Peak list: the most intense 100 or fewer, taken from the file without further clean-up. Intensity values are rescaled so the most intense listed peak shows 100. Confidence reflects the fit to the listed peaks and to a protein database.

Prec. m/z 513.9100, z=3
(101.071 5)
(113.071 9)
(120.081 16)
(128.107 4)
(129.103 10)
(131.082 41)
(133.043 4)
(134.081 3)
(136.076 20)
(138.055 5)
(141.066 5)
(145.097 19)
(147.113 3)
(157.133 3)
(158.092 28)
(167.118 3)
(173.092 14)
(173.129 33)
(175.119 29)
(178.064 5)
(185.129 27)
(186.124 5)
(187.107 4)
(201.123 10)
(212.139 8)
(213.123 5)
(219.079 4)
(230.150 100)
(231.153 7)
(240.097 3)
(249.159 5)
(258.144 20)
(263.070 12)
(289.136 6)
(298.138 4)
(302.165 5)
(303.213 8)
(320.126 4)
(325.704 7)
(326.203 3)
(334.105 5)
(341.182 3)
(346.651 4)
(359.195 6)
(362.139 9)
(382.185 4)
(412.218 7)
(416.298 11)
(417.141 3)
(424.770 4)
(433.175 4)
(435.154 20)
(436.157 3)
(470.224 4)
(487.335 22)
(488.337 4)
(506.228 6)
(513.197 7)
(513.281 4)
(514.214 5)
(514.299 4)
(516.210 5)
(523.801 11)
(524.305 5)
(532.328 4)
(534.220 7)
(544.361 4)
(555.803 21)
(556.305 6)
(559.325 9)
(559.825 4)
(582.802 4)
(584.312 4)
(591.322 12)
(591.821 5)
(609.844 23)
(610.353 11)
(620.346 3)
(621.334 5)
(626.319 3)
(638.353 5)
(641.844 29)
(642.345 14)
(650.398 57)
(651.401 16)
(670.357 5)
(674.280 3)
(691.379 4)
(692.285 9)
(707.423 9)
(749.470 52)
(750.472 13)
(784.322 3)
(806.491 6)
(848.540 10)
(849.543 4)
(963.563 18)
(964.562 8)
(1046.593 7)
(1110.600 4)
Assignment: C[+57.0215]QSGFAYH[+57.0215]LFPR
P(correct): 30%
Measured neutral mass: 1538.708 Da
Peak annotations:
y1: 175.119
y4: 532.328
y9 2+: 582.802
y10 2+: 626.319
y1-NH3: 158.092
a1: 133.043
immonium Q: 101.071
immonium F: 120.081
immonium Y: 136.076

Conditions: Source species: Homo sapiens. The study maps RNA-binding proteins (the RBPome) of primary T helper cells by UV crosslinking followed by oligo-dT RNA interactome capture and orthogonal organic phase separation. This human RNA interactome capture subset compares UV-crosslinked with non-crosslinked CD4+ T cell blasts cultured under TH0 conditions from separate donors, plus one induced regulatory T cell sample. Experimental condition: material: CD4+ T helper cells (TH0 culture); treatment: UV crosslinking; extract: oligo-dT RNA interactome capture eluate, RNase treated. Peptides were generated by digestion with trypsin. Which instrument and fragmentation? Q Exactive HF and HCD.